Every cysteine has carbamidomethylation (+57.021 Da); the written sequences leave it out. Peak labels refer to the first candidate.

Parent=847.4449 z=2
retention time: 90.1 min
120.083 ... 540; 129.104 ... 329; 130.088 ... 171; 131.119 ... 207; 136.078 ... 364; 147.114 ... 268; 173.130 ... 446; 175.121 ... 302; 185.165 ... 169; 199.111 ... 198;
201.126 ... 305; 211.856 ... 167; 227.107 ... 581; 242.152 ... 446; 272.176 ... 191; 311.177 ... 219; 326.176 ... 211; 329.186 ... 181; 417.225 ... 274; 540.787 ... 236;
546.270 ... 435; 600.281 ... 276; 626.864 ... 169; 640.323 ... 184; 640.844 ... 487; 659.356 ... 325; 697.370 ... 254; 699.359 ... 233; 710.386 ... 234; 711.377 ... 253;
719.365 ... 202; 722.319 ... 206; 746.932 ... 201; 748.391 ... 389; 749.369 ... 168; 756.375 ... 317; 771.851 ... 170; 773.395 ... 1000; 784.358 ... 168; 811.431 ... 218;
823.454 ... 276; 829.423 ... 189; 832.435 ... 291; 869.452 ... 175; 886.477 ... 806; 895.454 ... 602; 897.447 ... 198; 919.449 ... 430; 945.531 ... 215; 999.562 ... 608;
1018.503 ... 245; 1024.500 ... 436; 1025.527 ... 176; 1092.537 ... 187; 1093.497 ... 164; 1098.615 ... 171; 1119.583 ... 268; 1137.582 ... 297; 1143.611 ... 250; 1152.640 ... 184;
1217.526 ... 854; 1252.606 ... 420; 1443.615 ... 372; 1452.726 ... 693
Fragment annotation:
175.121 → y1+ +R
272.176 → y2+ +P
748.391 → y7+
895.454 → y8+ +F
1024.500 → y9+ +E
1137.582 → y10+ +L
1252.606 → y11+ +D
1452.726 → y13+ +SL
242.152 → b2+ +LQ
329.186 → b3+ +S
1119.583 → y10-H2O+
311.177 → b3-H2O+
120.083 → imm(F)
Suggested sequence: LQSLDLEFGSGFQPR
Reliability: 99%
Formula: C76H116N20O24
Monoisotopic mass: 1692.8471 Da
Mass error: +16.6 ppm
Bonds covered: 9 of 14
Termini: one end was not made by the enzyme
Order not shown by the fragments: L1-Q2, G9-Q13

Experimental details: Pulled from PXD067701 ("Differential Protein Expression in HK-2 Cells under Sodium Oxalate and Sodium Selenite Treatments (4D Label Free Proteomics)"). Species of origin: Homo sapiens. Conditions of this sample: strain: HK-2; material: cells. Digested with trypsin. These are HCD spectra acquired on Q Exactive.